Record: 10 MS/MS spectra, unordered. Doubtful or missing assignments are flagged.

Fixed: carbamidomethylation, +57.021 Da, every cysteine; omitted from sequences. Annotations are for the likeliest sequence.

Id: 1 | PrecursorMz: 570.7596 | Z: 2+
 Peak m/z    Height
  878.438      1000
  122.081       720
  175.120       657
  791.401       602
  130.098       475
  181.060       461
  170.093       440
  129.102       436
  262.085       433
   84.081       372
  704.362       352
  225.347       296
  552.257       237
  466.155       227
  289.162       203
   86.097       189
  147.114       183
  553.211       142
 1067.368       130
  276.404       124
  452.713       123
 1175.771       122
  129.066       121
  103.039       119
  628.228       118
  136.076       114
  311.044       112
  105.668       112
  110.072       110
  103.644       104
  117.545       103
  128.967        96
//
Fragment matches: none
Potential peptides: unassigned

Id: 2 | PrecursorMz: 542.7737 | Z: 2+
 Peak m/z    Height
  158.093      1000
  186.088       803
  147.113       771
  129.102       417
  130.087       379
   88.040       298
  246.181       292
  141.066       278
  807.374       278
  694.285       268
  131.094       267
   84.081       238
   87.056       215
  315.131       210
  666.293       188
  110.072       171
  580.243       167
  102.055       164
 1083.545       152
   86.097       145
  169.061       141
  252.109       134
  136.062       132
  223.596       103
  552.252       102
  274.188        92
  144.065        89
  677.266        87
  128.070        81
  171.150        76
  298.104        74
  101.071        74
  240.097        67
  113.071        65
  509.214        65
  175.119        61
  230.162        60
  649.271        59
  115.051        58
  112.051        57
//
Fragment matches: none
Potential peptides: no confident match

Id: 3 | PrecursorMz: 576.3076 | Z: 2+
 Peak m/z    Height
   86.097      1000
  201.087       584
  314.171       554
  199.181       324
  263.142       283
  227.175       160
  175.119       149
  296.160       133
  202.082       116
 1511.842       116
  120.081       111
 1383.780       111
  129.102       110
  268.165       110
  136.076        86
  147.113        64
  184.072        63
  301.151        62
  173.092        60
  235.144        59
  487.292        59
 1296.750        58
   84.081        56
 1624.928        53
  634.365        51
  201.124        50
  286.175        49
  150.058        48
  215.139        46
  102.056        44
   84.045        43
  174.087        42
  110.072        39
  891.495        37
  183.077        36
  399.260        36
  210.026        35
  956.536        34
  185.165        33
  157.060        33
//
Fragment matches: none
Potential peptides: not identified

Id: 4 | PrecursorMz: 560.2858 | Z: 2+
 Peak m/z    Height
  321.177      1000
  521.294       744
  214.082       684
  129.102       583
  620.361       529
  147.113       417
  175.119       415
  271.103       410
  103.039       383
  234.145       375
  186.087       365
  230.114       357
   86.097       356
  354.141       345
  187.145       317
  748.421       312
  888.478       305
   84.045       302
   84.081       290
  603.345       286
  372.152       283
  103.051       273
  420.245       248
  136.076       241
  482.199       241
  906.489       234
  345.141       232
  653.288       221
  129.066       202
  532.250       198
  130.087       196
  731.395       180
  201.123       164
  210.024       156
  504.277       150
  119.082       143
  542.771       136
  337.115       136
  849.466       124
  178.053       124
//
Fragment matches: none
Potential peptides: no reliable match

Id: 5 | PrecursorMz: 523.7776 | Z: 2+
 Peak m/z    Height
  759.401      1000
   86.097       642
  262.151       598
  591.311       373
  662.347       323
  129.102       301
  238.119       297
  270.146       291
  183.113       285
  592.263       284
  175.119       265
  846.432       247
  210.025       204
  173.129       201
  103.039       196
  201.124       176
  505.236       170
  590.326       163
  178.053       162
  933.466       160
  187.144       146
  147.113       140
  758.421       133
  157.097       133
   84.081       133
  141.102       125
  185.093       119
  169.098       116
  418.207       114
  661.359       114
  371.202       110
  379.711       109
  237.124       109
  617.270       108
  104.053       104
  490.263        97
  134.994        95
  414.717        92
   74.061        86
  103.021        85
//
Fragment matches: none
Potential peptides: not identified

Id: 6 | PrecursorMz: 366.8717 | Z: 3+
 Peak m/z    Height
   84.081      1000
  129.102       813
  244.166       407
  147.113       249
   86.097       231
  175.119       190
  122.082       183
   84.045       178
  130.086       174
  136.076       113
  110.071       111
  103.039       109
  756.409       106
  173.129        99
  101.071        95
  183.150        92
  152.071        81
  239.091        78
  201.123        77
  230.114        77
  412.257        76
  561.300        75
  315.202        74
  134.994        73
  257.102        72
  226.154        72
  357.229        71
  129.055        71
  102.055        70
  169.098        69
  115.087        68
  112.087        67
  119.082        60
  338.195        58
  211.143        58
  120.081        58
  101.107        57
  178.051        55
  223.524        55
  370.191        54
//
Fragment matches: none
Potential peptides: no reliable match

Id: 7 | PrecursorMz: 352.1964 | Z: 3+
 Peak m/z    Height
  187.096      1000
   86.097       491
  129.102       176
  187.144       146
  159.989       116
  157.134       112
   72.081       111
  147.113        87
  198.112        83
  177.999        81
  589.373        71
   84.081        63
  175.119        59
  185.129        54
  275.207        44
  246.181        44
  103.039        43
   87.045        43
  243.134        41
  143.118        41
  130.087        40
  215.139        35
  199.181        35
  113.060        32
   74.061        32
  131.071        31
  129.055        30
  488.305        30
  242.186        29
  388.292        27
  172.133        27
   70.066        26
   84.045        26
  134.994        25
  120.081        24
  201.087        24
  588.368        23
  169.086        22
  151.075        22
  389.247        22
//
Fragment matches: none
Potential peptides: no reliable match

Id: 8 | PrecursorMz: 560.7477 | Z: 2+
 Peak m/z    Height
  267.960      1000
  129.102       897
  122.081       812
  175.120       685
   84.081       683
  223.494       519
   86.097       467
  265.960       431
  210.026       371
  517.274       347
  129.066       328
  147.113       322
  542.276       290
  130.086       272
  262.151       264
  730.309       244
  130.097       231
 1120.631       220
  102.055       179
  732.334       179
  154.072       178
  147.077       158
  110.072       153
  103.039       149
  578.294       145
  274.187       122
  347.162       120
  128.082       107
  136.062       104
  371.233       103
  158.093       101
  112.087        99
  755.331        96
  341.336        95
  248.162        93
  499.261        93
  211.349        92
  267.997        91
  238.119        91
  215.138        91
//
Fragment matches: none
Potential peptides: no confident match

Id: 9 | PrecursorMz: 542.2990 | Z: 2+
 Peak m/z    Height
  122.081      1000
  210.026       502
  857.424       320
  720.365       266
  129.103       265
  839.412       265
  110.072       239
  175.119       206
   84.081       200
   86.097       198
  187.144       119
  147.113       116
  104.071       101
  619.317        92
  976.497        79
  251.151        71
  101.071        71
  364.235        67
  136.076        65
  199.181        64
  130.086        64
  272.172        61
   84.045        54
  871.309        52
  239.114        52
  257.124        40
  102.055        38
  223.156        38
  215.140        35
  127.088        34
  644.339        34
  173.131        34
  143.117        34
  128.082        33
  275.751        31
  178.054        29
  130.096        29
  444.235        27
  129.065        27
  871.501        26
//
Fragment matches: 175.12 [y1] | 619.32 [y5] | 720.37 [y6] | 857.42 [y7] | 364.24 [b3] | 839.41 [y7-H2O] | 199.18 [a2] | 84.05 [imm. Q-NH3] | 86.10 [imm. L/I] | 101.07 [imm. Q] | 110.07 [imm. H]
Potential peptides:
  ILHTSQTQR, likely, 80%

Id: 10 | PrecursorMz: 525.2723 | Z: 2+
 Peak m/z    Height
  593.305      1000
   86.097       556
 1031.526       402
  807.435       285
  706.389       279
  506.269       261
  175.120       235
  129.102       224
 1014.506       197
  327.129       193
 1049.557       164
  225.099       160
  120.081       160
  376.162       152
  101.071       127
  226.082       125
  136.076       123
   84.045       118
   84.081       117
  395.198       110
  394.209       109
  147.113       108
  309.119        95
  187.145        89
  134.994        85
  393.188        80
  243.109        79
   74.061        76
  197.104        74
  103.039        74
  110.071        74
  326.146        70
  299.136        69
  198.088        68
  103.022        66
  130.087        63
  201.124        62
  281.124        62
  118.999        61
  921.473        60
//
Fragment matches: none
Potential peptides: none found

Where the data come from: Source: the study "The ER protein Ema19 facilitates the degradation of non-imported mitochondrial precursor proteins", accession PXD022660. Species listed for the study: Chlamydomonas reinhardtii and Saccharomyces cerevisiae. Proteolysis: trypsin. Instrument: Q Exactive HF. Fragments with a clear isotope pattern were recalculated as singly charged ions.